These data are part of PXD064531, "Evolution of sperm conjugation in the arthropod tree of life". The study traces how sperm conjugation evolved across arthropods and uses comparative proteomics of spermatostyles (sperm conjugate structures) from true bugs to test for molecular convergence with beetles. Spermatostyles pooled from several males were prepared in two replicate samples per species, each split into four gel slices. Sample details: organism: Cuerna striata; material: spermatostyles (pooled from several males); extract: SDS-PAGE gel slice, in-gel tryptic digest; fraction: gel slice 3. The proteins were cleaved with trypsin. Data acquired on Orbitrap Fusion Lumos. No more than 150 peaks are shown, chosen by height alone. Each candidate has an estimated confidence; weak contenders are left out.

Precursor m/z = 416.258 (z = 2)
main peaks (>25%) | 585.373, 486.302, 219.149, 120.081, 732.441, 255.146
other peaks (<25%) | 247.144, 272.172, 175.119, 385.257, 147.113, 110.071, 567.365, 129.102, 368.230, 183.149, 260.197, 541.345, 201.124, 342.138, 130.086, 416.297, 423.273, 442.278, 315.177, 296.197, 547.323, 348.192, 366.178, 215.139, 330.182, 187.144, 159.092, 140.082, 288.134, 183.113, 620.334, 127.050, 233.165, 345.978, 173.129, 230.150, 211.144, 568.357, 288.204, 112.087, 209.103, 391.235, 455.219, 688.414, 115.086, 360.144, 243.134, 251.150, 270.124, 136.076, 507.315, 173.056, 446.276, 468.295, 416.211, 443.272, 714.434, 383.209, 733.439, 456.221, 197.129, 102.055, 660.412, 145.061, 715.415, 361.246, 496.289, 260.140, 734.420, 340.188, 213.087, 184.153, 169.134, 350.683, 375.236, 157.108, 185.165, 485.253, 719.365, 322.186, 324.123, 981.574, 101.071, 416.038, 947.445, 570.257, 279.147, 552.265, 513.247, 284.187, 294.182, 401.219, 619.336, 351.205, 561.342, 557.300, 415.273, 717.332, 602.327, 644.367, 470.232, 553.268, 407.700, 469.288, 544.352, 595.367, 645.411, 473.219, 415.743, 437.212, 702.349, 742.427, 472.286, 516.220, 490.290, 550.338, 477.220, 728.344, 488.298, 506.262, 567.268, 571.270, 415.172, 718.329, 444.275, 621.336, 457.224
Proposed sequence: VFVTLPR - confident
Modifications: none | Calculated monoisotopic mass: 830.5014 Da | Share of listed intensity explained: 79% | Cleavages seen: 6 of 6 | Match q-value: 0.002 | Source protein: Uncharacterized protein (g.39200, A0A1B6FI17) | Position in protein: 133-139 | Order not fixed by the main ion series: none
Annotation:
immonium R-NH3: 112.087
immonium F: 120.081
y1-H2O: 157.108
internal VT-CO: 173.129
y1: 175.119
internal VT-H2O: 183.113
internal LP-CO: 183.149
internal LP-CO+i: 184.153
internal TL-CO: 187.144
internal TL-H2O: 197.129
internal VT: 201.124
internal LP: 211.144
internal TL: 215.139
a2: 219.149
b2: 247.144
y2-NH3: 255.146
y2: 272.172
y5-H2O^2: 284.187
internal FVT-H2O: 330.182
internal FVT: 348.192
y3-NH3: 368.230
y3: 385.257
y4-H2O: 468.295
y4: 486.302
y5-H2O: 567.365
y5: 585.373
y6-H2O: 714.434
y6-NH3: 715.415
y6: 732.441
y6+i: 733.439